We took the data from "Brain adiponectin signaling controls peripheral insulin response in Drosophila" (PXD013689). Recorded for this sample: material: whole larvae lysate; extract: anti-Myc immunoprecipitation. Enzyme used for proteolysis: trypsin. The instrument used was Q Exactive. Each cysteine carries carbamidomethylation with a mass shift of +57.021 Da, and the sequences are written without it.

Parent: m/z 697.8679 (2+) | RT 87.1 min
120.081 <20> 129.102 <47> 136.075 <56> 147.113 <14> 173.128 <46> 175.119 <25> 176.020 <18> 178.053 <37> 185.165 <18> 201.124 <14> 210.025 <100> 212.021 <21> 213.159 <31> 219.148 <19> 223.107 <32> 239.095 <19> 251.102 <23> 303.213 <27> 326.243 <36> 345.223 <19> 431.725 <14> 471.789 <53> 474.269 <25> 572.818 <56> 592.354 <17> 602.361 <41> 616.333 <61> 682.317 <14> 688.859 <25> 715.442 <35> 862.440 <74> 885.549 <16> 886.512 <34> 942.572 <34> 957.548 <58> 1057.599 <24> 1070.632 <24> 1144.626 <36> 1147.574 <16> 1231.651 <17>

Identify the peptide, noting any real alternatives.
  YSSDGGLIKEIGR | 99%

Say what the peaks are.
136.075 = immonium Y | 175.119 = y(1) | 223.107 = a(2) | 251.102 = b(2) | 345.223 = y(3) | 471.789 = y(9)++ | 474.269 = y(4) | 572.818 = y(11)++ | 602.361 = y(5) | 616.333 = y(12)++ | 688.859 = prec-H2O++ | 715.442 = y(6) | 885.549 = y(8) | 942.572 = y(9) | 1057.599 = y(10) | 1144.626 = y(11) | 1231.651 = y(12)
Apparently also in the isolation window: LVLIASNTPALRK, 2+, precursor 698.44. Ions: 147.113 = y(1) | 213.159 = b(2) | 303.213 = y(2) | 326.243 = b(3) | 886.512 = y(8) | 957.548 = y(9) | 1070.632 = y(10)